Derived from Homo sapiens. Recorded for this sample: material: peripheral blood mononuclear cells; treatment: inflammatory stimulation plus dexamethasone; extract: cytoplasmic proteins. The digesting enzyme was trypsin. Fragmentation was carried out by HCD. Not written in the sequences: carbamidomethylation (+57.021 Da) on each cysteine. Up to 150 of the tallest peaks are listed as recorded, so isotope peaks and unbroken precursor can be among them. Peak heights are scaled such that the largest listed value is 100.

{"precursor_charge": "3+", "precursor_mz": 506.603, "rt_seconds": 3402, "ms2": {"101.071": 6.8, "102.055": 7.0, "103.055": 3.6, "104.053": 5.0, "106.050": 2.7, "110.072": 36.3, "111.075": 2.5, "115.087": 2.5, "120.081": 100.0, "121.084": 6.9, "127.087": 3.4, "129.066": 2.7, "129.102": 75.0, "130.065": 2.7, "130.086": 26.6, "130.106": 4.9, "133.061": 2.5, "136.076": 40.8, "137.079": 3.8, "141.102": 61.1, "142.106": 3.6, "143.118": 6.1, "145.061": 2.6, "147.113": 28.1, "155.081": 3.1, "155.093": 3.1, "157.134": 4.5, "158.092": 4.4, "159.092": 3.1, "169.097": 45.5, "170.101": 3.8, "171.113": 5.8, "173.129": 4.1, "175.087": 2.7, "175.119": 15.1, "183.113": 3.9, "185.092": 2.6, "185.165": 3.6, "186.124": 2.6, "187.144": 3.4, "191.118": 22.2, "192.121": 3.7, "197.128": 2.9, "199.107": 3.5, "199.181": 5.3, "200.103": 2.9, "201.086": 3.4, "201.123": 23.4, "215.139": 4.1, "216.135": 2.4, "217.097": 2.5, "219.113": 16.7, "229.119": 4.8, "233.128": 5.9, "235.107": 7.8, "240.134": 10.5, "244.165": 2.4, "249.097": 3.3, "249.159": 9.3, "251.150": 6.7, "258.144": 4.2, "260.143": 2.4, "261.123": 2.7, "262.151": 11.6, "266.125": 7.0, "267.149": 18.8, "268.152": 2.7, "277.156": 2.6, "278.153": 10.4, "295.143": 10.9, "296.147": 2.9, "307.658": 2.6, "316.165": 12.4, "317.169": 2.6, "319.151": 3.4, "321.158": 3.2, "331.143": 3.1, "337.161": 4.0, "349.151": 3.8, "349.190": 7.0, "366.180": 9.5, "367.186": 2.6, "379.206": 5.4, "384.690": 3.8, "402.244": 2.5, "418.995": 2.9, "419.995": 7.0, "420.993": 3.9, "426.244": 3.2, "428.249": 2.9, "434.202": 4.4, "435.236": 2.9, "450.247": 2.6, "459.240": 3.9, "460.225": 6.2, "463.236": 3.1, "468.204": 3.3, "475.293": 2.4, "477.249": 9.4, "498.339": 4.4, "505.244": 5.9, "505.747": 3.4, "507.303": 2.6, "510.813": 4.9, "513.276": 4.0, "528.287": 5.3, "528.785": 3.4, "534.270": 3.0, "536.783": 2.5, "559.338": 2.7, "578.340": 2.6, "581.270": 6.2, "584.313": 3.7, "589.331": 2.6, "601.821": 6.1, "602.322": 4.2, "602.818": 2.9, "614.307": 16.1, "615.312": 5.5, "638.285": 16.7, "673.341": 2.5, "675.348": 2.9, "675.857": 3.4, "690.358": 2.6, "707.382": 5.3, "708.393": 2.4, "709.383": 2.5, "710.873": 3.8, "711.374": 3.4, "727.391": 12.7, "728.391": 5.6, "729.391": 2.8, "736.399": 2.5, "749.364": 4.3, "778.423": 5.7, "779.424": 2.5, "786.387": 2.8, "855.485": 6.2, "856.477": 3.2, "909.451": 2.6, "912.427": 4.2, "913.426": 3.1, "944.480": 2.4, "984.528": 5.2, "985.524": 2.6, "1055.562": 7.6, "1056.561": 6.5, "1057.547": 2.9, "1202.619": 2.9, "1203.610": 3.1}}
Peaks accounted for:
ion	m/z
y1 +K	147.11
y2 +M	278.15
y3 +A	349.19
y4 +Q	477.25
y5 +H	614.31
y5²⁺	307.66
y6 +L	727.39
y7 +K	855.49
y7²⁺	428.25
y8 +E	984.53
y9 +A	1055.56
y9²⁺	528.29
y10²⁺ +F	601.82
y11²⁺ +F	675.35
y12²⁺ +A	710.87
b2 +PA	169.10
b3 +F	316.17
b4 +F	463.24
b5 +A	534.27
y1-H2O	129.10
y1-NH3	130.09
y2-H2O	260.14
y2-NH3	261.12
y4-H2O	459.24
y4-NH3	460.23
a2	141.10
a4	435.24
int AF-CO	191.12
int QA	200.10
int AE	201.09
int AF	219.11
int EK-H2O	240.13
int LH	251.15
int EK	258.14
int HQ	266.13
int FF-CO	267.15
int FF	295.14
int QAM	331.14
int HQA	337.16
int AFF	366.18
int LHQ	379.21
int LHQA	450.25
int HQAM	468.20
int KLHQ	507.30
imm(Q)	101.07
imm(E)	102.06
imm(M)	104.05
imm(H)	110.07
imm(F)	120.08
imm(H) iso1	111.08
imm(F) iso1	121.08
y1-H2O iso1	130.11
a2 iso1	142.11
b2 iso1	170.10
int AF-CO iso1	192.12
int FF-CO iso1	268.15
int FF iso1	296.15
b3 iso1	317.17
int AFF iso1	367.19
y9²⁺ iso1	528.79
y10²⁺ iso1	602.32
y5 iso1	615.31
y12²⁺ iso1	711.37
y6 iso1	728.39
y6 iso2	729.39
y8 iso1	985.52
y9 iso1	1056.56
Best candidate: PAFFAEKLHQAMK (confidence 99%)
Mods: none
Calculated mass: 1516.7861 Da
Explained intensity: 65%
Backbone bonds with an ion: 12 of 12
Protein: Annexin A1 (ANXA1, P04083)
Order not fixed by the main ion series: none